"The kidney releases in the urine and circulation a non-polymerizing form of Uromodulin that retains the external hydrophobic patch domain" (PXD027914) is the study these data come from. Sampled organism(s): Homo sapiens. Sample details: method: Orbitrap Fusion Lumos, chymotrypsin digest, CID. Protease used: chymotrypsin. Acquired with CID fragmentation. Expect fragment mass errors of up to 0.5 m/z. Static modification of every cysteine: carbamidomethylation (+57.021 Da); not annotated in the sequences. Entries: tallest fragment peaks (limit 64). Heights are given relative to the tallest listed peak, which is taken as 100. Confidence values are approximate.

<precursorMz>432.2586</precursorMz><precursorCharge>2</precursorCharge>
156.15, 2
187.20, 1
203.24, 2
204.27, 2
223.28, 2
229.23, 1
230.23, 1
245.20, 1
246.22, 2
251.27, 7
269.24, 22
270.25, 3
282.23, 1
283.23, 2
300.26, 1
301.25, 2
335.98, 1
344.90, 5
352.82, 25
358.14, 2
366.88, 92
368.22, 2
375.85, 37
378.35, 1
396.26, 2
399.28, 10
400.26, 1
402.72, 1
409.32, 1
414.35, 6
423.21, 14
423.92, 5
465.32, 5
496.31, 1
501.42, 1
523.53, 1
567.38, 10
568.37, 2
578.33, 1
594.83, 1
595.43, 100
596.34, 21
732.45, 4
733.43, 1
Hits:
* RLEPVHL, probability 0.99
Chemical formula: C39H66N12O10; Calculated monoisotopic mass: 862.5025 Da; Precursor error: +0.2 ppm; Matched intensity: 72%; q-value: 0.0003; Source protein: N-acetylmuramoyl-L-alanine amidase (PGLYRP2, Q96PD5); Residues: 345-351; Organism: Homo sapiens; Measured neutral mass: 862.503 Da; Stretches of unproven order: R1-L2
Ions assigned: y2-H2O = 251.27 | y2 = 269.24 | b2 = 270.25 | b6^2 = 366.88 | y3 = 368.22 | b3 = 399.28 | b3 isotope = 400.26 | precursor-H2O^2 = 423.21 | y4 = 465.32 | a5 = 567.38 | b5 = 595.43 | b5 isotope = 596.34 | b6 = 732.45 | b6 isotope = 733.43